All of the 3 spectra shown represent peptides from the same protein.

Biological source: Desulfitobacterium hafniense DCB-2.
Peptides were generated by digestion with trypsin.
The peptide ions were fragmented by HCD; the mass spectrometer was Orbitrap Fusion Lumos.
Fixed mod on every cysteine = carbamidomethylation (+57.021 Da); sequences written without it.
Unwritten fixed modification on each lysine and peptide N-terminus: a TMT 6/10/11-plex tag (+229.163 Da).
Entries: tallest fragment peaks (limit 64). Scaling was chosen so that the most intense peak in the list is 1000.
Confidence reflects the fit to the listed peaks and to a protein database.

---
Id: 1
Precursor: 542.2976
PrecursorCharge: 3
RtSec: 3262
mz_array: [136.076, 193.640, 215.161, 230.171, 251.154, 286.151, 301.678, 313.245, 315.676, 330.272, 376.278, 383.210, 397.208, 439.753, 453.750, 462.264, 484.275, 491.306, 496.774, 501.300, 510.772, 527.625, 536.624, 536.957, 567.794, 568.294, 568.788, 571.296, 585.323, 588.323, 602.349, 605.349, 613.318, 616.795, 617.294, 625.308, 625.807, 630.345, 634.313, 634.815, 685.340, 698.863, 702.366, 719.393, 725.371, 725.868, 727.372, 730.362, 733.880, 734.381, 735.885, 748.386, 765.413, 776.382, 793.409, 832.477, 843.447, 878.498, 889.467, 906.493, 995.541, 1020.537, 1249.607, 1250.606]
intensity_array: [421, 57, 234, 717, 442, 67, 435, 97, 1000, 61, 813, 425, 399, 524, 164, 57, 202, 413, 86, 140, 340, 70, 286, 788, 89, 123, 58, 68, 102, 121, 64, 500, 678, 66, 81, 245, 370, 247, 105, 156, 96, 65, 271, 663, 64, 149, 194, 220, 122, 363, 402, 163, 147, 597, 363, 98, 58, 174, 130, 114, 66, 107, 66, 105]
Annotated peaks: [(376.278, "y1 +K"), (491.306, "y2 +D"), (605.349, "y3 +N"), (719.393, "y4 +N"), (832.477, "y5 +I"), (995.541, "y6 +Y"), (193.640, "b1^2+ +R"), (501.300, "b2 +D"), (251.154, "b2^2+"), (630.345, "b3 +E"), (315.676, "b3^2+"), (793.409, "b4 +Y"), (397.208, "b4^2+"), (906.493, "b5 +I"), (453.750, "b5^2+"), (1020.537, "b6 +N"), (510.772, "b6^2+"), (567.794, "b7^2+ +N"), (1249.607, "b8 +D"), (625.308, "b8^2+"), (588.323, "y3-17"), (702.366, "y4-17"), (484.275, "b2-17"), (613.318, "b3-17"), (776.382, "b4-17"), (889.467, "b5-17"), (616.795, "b8-17^2+"), (602.349, "a3"), (765.413, "a4"), (878.498, "a5"), (536.624, "p-17^3+"), (136.076, "imm Y"), (230.171, "whole tag"), (568.294, "b7^2+ isotope"), (617.294, "b8-17^2+ isotope"), (625.807, "b8^2+ isotope")]
Shortlist:
1. RDEYINNDK [0.99]

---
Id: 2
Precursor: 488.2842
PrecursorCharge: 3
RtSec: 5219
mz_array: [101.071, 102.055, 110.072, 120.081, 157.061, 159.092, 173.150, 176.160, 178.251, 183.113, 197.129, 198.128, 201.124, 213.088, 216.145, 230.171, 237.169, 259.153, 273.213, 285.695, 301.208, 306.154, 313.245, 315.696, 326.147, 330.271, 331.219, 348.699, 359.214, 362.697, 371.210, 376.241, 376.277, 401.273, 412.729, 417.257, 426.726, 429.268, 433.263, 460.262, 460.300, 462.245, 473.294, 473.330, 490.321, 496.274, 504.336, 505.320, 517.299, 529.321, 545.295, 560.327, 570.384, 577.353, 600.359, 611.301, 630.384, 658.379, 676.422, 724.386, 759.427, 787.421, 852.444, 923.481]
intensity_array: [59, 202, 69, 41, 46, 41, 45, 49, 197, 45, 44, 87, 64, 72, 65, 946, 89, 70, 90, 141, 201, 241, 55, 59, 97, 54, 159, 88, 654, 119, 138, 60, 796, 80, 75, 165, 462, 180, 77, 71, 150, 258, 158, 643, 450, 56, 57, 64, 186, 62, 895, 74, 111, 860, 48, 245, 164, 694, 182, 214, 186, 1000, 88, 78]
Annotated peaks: [(376.277, "y1 +K"), (490.321, "y2 +N"), (577.353, "y3 +S"), (676.422, "y4 +V"), (359.214, "b1 +E"), (545.295, "b2 +W"), (658.379, "b3 +L"), (787.421, "b4 +E"), (473.294, "y2-17"), (560.327, "y3-17"), (331.219, "a1"), (517.299, "a2"), (630.384, "a3"), (759.427, "a4"), (102.055, "imm E"), (159.092, "imm W"), (230.171, "whole tag")]
Shortlist:
1. EWLEVSNK [0.99]

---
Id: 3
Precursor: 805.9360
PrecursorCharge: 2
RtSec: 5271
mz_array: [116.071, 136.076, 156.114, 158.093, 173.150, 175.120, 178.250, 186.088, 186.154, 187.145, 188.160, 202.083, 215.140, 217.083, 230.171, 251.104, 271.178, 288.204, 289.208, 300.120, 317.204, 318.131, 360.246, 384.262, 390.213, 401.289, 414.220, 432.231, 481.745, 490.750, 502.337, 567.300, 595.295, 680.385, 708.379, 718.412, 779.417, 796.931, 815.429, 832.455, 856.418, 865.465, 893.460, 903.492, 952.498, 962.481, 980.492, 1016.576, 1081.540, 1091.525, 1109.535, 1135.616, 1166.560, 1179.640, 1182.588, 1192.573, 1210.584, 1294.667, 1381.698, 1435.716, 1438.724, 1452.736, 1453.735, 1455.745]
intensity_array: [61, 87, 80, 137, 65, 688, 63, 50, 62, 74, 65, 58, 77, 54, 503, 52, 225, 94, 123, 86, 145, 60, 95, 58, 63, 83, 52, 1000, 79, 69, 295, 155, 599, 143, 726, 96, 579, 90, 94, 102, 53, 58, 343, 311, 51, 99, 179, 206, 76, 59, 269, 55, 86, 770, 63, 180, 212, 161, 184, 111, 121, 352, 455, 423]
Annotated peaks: [(175.120, "y1 +R"), (288.204, "y2 +L"), (401.289, "y3 +L"), (502.337, "y4 +T"), (718.412, "y6 +SE"), (832.455, "y7 +N"), (903.492, "y8 +A"), (1016.576, "y9 +L"), (1179.640, "y10 +Y"), (1294.667, "y11 +D"), (317.204, "b1 +S"), (432.231, "b2 +D"), (595.295, "b3 +Y"), (708.379, "b4 +L"), (779.417, "b5 +A"), (893.460, "b6 +N"), (980.492, "b7 +S"), (1109.535, "b8 +E"), (1210.584, "b9 +T"), (158.093, "y1-17"), (271.178, "y2-17"), (384.262, "y3-17"), (815.429, "y7-17"), (414.220, "b2-18"), (962.481, "b7-18"), (1091.525, "b8-18"), (1192.573, "b9-18"), (289.208, "a1"), (567.300, "a3"), (680.385, "a4"), (865.465, "a6"), (952.498, "a7"), (1081.540, "a8"), (1182.588, "a9"), (796.931, "p-18^2+"), (186.088, "internal AN"), (187.145, "internal TL-28"), (202.083, "internal NS"), (215.140, "internal TL"), (217.083, "internal SE"), (300.120, "internal SET-18"), (318.131, "internal SET"), (136.076, "imm Y"), (230.171, "whole tag")]
Shortlist:
1. SDYLANSETLLR [0.99]

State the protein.
DEAD/DEAH box helicase domain protein (Dhaf_0631, B8FV51).